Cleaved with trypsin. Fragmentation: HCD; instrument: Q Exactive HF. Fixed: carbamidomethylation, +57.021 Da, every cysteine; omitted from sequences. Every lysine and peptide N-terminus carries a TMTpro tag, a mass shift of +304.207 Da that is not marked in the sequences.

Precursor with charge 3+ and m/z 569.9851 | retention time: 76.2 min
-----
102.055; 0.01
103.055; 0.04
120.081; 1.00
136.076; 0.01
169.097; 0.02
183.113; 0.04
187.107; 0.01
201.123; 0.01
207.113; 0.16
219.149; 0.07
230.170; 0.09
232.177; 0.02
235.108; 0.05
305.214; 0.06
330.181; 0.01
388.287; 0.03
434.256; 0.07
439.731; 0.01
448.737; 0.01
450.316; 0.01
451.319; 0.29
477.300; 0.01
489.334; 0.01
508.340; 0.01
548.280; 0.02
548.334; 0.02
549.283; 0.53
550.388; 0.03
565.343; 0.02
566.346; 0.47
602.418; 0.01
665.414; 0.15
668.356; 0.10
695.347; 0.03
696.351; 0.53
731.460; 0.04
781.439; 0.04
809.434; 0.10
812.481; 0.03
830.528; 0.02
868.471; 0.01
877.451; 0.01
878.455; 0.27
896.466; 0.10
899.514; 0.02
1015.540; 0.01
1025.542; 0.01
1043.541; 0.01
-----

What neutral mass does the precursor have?
1706.933 Da, found by subtracting 1.00728 from the m/z and multiplying the difference by 3.

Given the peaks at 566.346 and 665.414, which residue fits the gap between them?
For a gap of 99.068, the match is valine (V), with residue mass 99.068.

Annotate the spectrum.
451.319 (y(1)), 566.346 (y(2)), 665.414 (y(3)), 812.481 (y(4)), 899.514 (y(5)), 434.256 (b(1)), 549.283 (b(2)), 696.351 (b(3)), 809.434 (b(4)), 896.466 (b(5)), 1043.541 (b(6)), 548.334 (y(2)-H2O), 878.455 (b(5)-H2O), 668.356 (a(3)), 781.439 (a(4)), 868.471 (a(5)), 1015.540 (a(6)), 183.113 (internal IS-H2O), 201.123 (internal IS), 207.113 (internal SF-CO), 235.108 (internal SF), 102.055 (Imm-E), 120.081 (Imm-F), 305.214 (whole tag)

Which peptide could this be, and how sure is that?
EDFISFVDK (firm)